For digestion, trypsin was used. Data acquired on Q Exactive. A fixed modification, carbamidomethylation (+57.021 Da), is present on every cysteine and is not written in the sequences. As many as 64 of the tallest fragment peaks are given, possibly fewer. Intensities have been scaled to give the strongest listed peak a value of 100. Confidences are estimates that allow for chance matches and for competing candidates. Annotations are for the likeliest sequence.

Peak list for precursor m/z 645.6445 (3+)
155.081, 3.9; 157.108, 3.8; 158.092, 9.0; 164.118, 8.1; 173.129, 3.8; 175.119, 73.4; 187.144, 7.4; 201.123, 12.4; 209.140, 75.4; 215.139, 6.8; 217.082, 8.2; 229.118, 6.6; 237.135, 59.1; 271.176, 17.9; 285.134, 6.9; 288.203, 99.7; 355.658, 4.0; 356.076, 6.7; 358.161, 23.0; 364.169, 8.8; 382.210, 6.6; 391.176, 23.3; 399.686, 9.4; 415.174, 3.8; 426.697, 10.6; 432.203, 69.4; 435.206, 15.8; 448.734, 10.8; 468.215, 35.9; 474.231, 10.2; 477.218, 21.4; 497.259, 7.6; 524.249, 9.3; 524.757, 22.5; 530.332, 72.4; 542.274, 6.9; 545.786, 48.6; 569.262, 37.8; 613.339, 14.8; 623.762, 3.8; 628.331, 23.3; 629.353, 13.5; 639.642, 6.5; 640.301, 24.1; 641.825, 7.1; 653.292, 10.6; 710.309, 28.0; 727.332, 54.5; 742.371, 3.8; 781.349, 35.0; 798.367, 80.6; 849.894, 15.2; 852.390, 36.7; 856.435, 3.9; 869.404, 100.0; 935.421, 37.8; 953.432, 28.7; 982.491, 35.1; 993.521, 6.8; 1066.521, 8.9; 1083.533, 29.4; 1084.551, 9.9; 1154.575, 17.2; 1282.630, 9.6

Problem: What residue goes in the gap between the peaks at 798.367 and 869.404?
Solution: Observed 71.037, residue mass 71.037, matched to alanine (A).

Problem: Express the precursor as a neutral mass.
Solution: First m/z − 1.00728, then × 3: 1933.912 Da.

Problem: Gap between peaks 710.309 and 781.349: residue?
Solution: The observed gap, 71.040, agrees with the residue mass of alanine (A), 71.037.

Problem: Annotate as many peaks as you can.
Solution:
175.119: y1 +R
432.203: y3 +PC
569.262: y4 +H
285.134: y4(2+)
640.301: y5 +A
727.332: y6 +S
364.169: y6(2+)
798.367: y7 +A
399.686: y7(2+)
869.404: y8 +A
435.206: y8(2+)
982.491: y9 +L
1083.533: y10 +T
542.274: y10(2+)
1154.575: y11 +A
1282.630: y13 +GA
641.825: y13(2+)
849.894: y17(2+)
237.135: b2 +HV
524.249: b5 +SEA
653.292: b6 +E
710.309: b7 +G
355.658: b7(2+)
781.349: b8 +A
391.176: b8(2+)
852.390: b9 +A
426.697: b9(2+)
953.432: b10 +T
477.218: b10(2+)
1066.521: b11 +L
157.108: y1-H2O
158.092: y1-NH3
415.174: y3-NH3
935.421: b10-H2O
468.215: b10-H2O(2+)
524.757: b11-H2O(2+)
209.140: a2
639.642: parent-H2O(3+)
187.144: internal TL-CO
215.139: internal TL
217.082: internal SE

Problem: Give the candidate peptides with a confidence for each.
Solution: HVSEAEGAATLAASAHPCR (secure)

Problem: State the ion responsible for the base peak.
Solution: m/z 869.404 = y8; the last 8 residues (AASAHPCR), charge 1+.

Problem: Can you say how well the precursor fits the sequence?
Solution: Expected m/z 645.6428; deviation +2.7 ppm.